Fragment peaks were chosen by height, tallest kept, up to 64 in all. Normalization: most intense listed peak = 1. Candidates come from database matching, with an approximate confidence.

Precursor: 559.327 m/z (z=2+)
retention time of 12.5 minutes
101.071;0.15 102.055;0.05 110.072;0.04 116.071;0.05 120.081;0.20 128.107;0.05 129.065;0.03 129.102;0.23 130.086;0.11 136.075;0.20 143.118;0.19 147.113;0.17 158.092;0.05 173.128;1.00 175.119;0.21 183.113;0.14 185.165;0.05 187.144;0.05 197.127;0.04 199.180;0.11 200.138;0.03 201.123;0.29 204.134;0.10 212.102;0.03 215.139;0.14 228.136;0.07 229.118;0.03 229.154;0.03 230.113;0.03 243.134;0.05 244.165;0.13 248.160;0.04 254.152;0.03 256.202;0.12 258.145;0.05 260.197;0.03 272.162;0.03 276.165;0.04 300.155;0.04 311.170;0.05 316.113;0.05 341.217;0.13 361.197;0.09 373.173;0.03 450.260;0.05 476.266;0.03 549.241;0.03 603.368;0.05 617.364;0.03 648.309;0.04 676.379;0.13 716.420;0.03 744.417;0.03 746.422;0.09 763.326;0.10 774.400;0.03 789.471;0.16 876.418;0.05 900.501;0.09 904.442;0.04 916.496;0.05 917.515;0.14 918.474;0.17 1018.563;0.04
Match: VTQLSIESLK - almost certain, 99%
Modified residues: none
Formula: C49H88N12O17
Calculated monoisotopic mass: 1116.6390 Da
Share of listed intensity explained: 47%
Bonds covered: 7 of 9
Order not shown by the fragments: S5-I6, E7-S8
Annotated peaks: [(101.071, "immonium Q"), (102.055, "immonium E"), (129.102, "y(1)-H2O"), (130.086, "y(1)-NH3"), (147.113, "y(1)"), (173.128, "a(2)"), (183.113, "b(2)-H2O"), (201.123, "b(2)"), (260.197, "y(2)"), (311.170, "b(3)-H2O"), (450.260, "y(8)-H2O 2+"), (476.266, "y(4)"), (676.379, "y(6)"), (789.471, "y(7)"), (900.501, "y(8)-NH3"), (917.515, "y(8)"), (1018.563, "y(9)")]

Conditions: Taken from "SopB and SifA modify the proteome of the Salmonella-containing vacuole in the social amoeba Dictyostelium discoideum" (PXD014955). Species listed for the study: Dictyostelium discoideum and Salmonella enterica subsp. enterica serovar Typhimurium str. 14028S. The sample: fraction: gel slice 3. Cleaved with trypsin. Spectra were acquired by HCD fragmentation; the instrument was Q Exactive.